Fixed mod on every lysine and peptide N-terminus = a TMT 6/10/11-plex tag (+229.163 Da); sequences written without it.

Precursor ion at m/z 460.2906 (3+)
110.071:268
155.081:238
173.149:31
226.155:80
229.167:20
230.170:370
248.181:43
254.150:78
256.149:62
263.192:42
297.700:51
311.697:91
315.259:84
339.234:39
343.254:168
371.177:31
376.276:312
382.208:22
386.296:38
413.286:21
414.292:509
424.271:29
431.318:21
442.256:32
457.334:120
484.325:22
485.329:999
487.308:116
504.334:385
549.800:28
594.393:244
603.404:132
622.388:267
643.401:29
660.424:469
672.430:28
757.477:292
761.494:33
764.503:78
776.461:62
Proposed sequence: IAAHPGVQK
Certainty: high, 99%
Not ruled out: nothing close
Calculated mass: 1377.8498 Da | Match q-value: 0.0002 | Observed mass: 1377.850 Da | Stretches of unproven order: none
Annotated peaks:
485.329	b3
414.292	b2
660.424	y4
504.334	y2
230.170	intact tag
376.276	y1
757.477	y5
110.071	H immonium
622.388	b4
594.393	a4
155.081	internal PG
343.254	b1
603.404	y3
457.334	a3
487.308	y2-NH3
311.697	b4++
315.259	a1
254.150	internal PGV
776.461	b6
386.296	a2
643.401	y4-NH3
382.208	internal PGVQ

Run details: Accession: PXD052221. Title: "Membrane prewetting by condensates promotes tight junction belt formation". The sample was prepared from Canis lupus familiaris. The sample was digested using trypsin. MS/MS acquired on Orbitrap Fusion Lumos.